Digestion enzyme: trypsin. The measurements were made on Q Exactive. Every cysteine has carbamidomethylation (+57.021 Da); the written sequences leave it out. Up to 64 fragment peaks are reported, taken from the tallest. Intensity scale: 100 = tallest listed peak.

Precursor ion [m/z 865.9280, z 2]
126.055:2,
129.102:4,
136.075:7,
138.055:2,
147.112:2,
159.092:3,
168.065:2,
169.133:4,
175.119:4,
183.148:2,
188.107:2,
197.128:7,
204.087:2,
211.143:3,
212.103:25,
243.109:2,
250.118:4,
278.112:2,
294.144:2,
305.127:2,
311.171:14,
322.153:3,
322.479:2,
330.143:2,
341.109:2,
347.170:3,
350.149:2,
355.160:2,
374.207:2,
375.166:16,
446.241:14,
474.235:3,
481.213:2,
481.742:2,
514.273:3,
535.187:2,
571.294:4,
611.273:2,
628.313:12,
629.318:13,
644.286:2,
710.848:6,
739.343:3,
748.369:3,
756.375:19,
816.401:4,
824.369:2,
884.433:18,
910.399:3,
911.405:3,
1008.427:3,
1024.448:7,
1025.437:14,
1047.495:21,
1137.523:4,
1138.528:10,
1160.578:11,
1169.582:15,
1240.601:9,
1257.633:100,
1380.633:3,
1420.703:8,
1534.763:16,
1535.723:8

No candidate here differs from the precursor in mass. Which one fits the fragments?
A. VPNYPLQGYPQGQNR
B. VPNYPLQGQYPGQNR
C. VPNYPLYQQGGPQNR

Choose C, VPNYPLYQQGGPQNR. Ion matches (b and y): 13 for A, 13 for B and 16 for C.

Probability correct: 90%
Peak labels: 136.075 is immonium Y, 169.133 is a2, 175.119 is y1, 183.148 is internal PL-CO, 197.128 is b2, 211.143 is internal PL, 212.103 is internal PN, 243.109 is internal QN, 250.118 is internal NY-CO, 278.112 is internal NY, 294.144 is b3-NH3, 311.171 is b3, 374.207 is internal YPL, 375.166 is internal PNY, 446.241 is a4, 474.235 is b4, 514.273 is y4, 571.294 is b5, 628.313 is y6, 629.318 is y11^2, 710.848 is y12^2, 739.343 is y7-NH3, 748.369 is internal PNYPLY, 756.375 is y7, 816.401 is y14^2, 884.433 is y8, 1047.495 is y9, 1160.578 is b10, 1240.601 is y11-NH3, 1257.633 is y11, 1420.703 is y12